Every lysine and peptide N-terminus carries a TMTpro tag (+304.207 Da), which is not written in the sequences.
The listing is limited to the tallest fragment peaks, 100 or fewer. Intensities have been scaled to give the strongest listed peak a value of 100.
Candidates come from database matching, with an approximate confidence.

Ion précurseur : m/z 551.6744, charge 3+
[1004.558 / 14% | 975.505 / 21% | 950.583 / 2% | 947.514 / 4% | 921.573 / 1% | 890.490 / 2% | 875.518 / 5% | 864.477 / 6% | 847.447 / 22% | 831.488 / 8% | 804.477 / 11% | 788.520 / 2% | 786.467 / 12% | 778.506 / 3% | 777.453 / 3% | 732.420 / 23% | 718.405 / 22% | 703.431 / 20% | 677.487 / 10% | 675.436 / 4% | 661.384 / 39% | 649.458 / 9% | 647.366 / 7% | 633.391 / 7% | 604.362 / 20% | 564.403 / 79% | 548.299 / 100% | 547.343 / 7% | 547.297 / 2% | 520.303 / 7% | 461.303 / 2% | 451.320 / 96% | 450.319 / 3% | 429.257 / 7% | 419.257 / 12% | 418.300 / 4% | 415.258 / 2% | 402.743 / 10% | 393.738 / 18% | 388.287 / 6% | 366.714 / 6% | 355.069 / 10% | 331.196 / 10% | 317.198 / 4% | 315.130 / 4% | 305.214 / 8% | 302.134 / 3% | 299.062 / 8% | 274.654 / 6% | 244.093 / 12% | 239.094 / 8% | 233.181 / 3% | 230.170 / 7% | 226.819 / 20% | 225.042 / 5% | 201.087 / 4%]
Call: LEGVTAEVVK 0.99
Calculated monoisotopic mass: 1652.0006 Da
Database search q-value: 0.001
Stretches of unproven order: none
Fragment matches: {"302.13": "internal TAE", "305.21": "whole tag", "418.30": "b1", "451.32": "y1", "547.34": "b2", "604.36": "b3", "649.46": "y3", "675.44": "a4", "703.43": "b4", "778.51": "y4", "786.47": "b5-H2O", "804.48": "b5", "875.52": "b6", "950.58": "y6", "1004.56": "b7"}

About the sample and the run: The proteins underwent trypsin digestion. Mass spectrometer: Orbitrap Fusion Lumos.